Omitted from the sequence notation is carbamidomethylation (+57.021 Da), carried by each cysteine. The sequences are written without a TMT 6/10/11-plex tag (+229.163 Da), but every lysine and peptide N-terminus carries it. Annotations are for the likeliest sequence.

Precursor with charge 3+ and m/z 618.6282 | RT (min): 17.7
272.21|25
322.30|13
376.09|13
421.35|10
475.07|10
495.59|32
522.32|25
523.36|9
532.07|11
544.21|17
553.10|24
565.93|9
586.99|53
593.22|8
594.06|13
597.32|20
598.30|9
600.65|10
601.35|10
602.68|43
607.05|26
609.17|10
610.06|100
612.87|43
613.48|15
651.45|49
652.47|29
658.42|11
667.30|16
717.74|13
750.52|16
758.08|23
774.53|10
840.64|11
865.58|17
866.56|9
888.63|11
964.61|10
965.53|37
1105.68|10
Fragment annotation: 322.30 y2 | 421.35 y3 | 522.32 y4 | 651.45 y5 | 750.52 y6 | 376.09 y6++ | 865.58 y7 | 774.53 b5 | 888.63 b6 | 495.59 b7++ | 553.10 b8++ | 602.68 b9++ | 717.74 b11++ | 840.64 b13++ | 593.22 b9-H2O++ | 758.08 b12-H2O++ | 612.87 parent-H2O+++ | 523.36 y4 M+1 | 866.56 y7 M+1
Possible peptides:
* QASEENTDVETVM(ox)R	very strong, 99%
Mods: oxidation on M13 | Elemental formula: C71[13C]4H125N20[15N]O31S | Calculated mass: 1852.8676 Da | Bonds covered: 9 of 13 | From protein: Supervillin (Svil, Q8K4L3) | Residues: 995-1008 | Organism: Mus musculus | Neutral mass: 1852.863 Da

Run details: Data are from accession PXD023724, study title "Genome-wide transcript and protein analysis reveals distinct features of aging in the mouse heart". In terms of species, the sample is from Mus musculus. Whole hearts lysed in SDS buffer, reduced/alkylated, methanol/chloroform precipitated, Lys-C/trypsin digested, TMT 10-plex labelled, basic reversed-phase fractionated into 24 fractions, LC-MS/MS on Orbitrap Fusion. Recorded for this sample: strain: Diversity Outbred; material: heart; mixed in run: 10 mice of ages 6, 12 and 18 months, both sexes. Digestion protease: trypsin. Which instrument and fragmentation? Orbitrap Fusion and CID. MS2 resolution: low (0.5 m/z tolerance).